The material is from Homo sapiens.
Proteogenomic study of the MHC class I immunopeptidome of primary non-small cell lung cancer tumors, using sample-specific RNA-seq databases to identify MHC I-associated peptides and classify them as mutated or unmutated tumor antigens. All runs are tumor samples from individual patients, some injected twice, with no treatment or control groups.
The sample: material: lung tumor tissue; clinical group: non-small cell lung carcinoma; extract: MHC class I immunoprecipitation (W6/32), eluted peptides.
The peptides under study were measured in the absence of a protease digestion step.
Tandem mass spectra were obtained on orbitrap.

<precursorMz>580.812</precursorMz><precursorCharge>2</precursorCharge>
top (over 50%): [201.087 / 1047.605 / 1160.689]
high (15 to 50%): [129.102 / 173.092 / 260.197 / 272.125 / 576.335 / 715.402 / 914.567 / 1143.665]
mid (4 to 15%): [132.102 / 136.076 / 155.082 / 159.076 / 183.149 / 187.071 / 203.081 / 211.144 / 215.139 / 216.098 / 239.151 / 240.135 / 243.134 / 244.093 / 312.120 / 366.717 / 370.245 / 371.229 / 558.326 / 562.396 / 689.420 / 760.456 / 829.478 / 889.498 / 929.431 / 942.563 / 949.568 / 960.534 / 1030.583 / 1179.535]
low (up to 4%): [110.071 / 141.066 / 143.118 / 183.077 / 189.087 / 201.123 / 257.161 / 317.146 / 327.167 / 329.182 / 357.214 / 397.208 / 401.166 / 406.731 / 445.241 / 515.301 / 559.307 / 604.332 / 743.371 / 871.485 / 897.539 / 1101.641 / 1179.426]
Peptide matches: {"AEAEAITSQKL": "confident, 99%"}
Chemical formula: C49H85N13O19; Explained intensity: 35%; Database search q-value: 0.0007; Protein match: Calpain-8 (CAPN8, A6NHC0); Protein positions: 248-258; Precursor neutral mass: 1159.609 Da; Order not shown by the fragments: A1-E2, T7-Q9
Peaks accounted for:
132.102: y1
173.092: a2
183.077: b2-H2O
201.087: b2
260.197: y2
272.125: b3
317.146: internal TSQ
370.245: y3-H2O
371.229: y3-NH3
401.166: b4
445.241: internal TSQK
558.326: y5-H2O
559.307: y5-NH3
576.335: y5
689.420: y6
760.456: y7
871.485: y8-H2O
889.498: y8
960.534: y9